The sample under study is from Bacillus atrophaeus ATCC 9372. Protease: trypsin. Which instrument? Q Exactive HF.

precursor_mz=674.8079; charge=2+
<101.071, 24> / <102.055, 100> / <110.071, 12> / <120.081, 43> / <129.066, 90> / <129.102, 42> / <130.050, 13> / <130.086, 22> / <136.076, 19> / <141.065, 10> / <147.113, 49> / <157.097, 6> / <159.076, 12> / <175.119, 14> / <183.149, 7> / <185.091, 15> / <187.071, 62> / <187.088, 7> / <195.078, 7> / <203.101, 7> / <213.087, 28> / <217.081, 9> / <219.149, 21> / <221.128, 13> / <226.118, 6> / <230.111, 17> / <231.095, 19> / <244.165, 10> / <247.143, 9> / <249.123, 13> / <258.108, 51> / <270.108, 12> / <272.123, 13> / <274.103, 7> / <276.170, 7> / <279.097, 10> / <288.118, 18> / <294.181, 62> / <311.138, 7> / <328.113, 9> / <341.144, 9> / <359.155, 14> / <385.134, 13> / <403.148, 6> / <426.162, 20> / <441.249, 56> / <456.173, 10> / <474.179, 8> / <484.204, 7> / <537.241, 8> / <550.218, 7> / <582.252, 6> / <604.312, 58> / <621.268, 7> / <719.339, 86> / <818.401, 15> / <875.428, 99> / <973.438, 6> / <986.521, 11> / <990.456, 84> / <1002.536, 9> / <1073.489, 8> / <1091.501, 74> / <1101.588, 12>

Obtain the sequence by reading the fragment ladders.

The precursor at m/z 674.8079, charge 2+, has a neutral mass of 1347.601 Da.

The y series is read from the C-terminus and starts from water plus a proton (19.018):
y1 147.113: +128.095 = K
y2 294.181: +147.068 = F
y3 441.249: +147.068 = F
y4 604.312: +163.063 = Y
y5 719.339: +115.027 = D
y6 818.401: +99.062 = V
y7 875.428: +57.027 = G
y8 990.456: +115.028 = D
y9 1091.501: +101.045 = T
Last y ion to whole peptide (MH+): 257.11 = a mass that would fit A + W, or E + Q

b ladder, read from the N-terminal end, beginning with a proton (1.007):
b 129.066: +128.059 = a mass that would fit Q, or A + G
b 258.108: +129.042 = E
b 359.155: +101.047 = T
b 474.179: +115.024 = D

What the steps support is {128.059}ETDGVDYFFK; they leave the rest open.

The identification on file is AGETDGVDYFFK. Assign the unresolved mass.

- AG: calculated 128.059, observed 128.059
The peptide's calculated mass is 1347.598 Da.

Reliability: 99%
Ions assigned:
147.113	y1 +K
294.181	y2 +F
441.249	y3 +F
604.312	y4 +Y
719.339	y5 +D
818.401	y6 +V
875.428	y7 +G
990.456	y8 +D
1091.501	y9 +T
129.066	b2 +AG
258.108	b3 +E
359.155	b4 +T
474.179	b5 +D
129.102	y1-H2O
130.086	y1-NH3
276.170	y2-H2O
1073.489	y9-H2O
341.144	b4-H2O
456.173	b5-H2O
101.071	a2
230.111	a3
157.097	internal GV
159.076	internal GE-CO
187.071	internal GE
203.101	internal ET-CO
213.087	internal ET-H2O
217.081	internal TD
231.095	internal ET
270.108	internal GET-H2O
272.123	internal DGV
274.103	internal TDG
279.097	internal DY
288.118	internal GET
311.138	internal YF
403.148	internal GETD
426.162	internal DYF
102.055	imm. E
120.081	imm. F
136.076	imm. Y